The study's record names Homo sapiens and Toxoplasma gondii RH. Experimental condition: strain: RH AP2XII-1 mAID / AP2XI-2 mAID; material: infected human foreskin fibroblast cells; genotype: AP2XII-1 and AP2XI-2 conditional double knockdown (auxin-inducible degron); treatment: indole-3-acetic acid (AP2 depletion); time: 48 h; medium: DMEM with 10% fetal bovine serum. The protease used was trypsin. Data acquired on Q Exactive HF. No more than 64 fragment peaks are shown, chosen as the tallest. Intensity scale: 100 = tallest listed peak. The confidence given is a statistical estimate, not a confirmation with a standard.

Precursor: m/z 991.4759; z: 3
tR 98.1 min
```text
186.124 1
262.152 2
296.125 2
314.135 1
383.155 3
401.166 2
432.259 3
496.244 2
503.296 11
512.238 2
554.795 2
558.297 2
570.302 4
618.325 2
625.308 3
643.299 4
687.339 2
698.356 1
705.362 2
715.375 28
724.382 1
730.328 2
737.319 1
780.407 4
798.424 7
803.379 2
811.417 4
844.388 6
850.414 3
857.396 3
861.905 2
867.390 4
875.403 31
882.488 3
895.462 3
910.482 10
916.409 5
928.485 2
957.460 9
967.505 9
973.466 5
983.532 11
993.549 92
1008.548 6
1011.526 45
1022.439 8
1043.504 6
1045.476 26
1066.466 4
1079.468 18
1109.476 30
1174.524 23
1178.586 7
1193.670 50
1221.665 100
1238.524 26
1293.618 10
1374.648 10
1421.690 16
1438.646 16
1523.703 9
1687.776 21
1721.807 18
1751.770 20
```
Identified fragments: 262.15 y2 | 432.26 y4 | 503.30 y5 | 618.33 y6 | 715.38 y7 | 875.40 y8 | 1022.44 y9 | 1109.48 y10 | 1238.52 y11 | 1438.65 y13 | 1751.77 y16 | 570.30 b5 | 724.38 b7 | 811.42 b8 | 910.48 b9 | 1011.53 b10 | 554.80 b11++ | 1221.67 b12 | 698.36 y7-NH3 | 857.40 y8-H2O | 1045.48 y10-CH4SO | 1174.52 y11-CH4SO | 1374.65 y13-CH4SO | 1687.78 y16-CH4SO | 867.39 y16-H2O++ | 186.12 a2 | 882.49 a9 | 983.53 a10 | 1193.67 a12 | 296.13 int PSE-H2O | 314.14 int PSE | 401.17 int PSES | 643.30 int PSESLE
Proposed sequence: NVAERPGSVTPLPSESLESM(+15.99)C(+57.02)PDAGLSR (confident)
Chemical formula: C122H202N36O46S2
Explained intensity: 66%
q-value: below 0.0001
Species: Toxoplasma gondii
Measured neutral mass: 2971.406 Da